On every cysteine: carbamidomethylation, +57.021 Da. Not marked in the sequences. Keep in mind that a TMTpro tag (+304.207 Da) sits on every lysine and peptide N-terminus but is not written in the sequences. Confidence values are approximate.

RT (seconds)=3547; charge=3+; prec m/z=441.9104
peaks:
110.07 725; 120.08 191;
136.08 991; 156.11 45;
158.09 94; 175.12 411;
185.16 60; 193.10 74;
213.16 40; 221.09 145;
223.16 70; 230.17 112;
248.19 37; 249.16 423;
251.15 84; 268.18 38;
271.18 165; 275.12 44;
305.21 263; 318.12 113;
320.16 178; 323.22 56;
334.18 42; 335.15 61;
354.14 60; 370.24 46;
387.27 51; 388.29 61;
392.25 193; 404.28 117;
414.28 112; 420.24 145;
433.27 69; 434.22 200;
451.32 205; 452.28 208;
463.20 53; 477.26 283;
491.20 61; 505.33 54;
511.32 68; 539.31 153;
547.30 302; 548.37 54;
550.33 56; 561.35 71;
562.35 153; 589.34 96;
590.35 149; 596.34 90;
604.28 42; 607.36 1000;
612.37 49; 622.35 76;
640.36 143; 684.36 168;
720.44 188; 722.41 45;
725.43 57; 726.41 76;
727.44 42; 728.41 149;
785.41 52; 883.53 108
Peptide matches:
- SFTHLVCR (prob. 0.99)
Elemental formula: C52[13C]7H95N15[15N]2O15S
Bond coverage: 7 of 7
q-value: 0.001
Protein match: Prolyl 3-hydroxylase 3 (P3h3, Q8CG70)
Residues: 555-562
Organism: Mus musculus
Precursor neutral mass: 1322.709 Da
Order taken from the database: none
Assigned peaks: 110.07 imm(H), 120.08 imm(F), 158.09 y1-NH3, 175.12 y1, 305.21 intact tag, 318.12 y2-NH3, 335.15 y2, 392.25 b1, 434.22 y3, 511.32 a2, 539.31 b2, 547.30 y4, 612.37 a3, 622.35 b3-H2O, 640.36 b3, 684.36 y5, 785.41 y6

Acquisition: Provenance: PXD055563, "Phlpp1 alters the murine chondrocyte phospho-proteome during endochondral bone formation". The sample derives from Mus musculus. Recorded for this sample: material: chondrocytes; extract: total protein (unenriched); fraction: 12. The peptides result from digestion with trypsin. The spectra were recorded on Orbitrap Fusion Lumos.